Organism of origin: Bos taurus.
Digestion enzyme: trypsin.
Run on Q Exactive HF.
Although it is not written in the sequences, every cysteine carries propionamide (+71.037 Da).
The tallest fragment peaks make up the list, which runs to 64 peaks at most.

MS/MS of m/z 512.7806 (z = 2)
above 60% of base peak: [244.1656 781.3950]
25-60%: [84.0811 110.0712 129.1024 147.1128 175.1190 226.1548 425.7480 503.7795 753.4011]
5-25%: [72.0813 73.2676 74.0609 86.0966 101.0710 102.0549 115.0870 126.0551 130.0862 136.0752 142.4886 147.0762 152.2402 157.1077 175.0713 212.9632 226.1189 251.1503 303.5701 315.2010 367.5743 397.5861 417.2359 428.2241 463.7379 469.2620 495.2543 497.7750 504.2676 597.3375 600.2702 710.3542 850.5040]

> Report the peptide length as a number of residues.
A total of 10 residues.

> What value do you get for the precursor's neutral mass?
Computed: 1023.547 Da. Method: (m/z − 1.00728) × 2.

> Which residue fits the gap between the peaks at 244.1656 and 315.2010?
Observed difference: 71.0354. Matching residue: alanine (A). Residue mass: 71.0371.

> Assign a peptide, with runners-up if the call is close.
  SSPRPGQAPK | 0.99

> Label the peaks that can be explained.
K-NH3 immonium 84.0811; Q immonium 101.0710; y1-H2O 129.1024; y1-NH3 130.0862; a2 147.0762; y1 147.1128; b2 175.0713; y2-H2O 226.1548; y2 244.1656; y3 315.2010; y8-NH3^2 417.2359; y8^2 425.7480; b4 428.2241; y9^2 469.2620; precursor-H2O^2 503.7795; precursor-NH3^2 504.2676; y6 597.3375; b7 710.3542; a8 753.4011; b8 781.3950

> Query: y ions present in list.
y1, y2, y3, y6, y8 and y9.